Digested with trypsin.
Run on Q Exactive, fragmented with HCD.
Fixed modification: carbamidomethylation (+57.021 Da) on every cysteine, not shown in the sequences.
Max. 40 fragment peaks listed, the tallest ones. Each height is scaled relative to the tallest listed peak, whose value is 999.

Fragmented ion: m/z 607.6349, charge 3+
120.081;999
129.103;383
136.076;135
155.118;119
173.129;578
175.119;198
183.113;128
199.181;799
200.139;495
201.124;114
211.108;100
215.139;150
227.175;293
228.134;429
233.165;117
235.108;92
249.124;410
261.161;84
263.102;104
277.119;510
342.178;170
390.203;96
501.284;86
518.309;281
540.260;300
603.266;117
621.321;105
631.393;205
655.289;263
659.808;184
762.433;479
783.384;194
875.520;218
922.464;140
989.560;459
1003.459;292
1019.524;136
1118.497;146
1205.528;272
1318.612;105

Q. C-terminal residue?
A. Arginine, symbol R.

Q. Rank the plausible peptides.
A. LLFELSDGYKDFMSR
Confidence: 0.99

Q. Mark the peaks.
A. 120.081 = immonium F, 136.076 = immonium Y, 173.129 = internal LS-CO, 175.119 = y1, 183.113 = internal LS-H2O, 199.181 = a2, 201.124 = internal LS, 227.175 = b2, 233.165 = internal LF-CO, 235.108 = internal DF-CO, 249.124 = internal FE-CO, 261.161 = internal LF, 263.102 = internal DF, 277.119 = internal FE, 390.203 = internal LFE, 540.260 = y4, 603.266 = y10 2+, 655.289 = y5, 659.808 = y11 2+, 783.384 = y6, 1003.459 = y8, 1118.497 = y9, 1205.528 = y10, 1318.612 = y11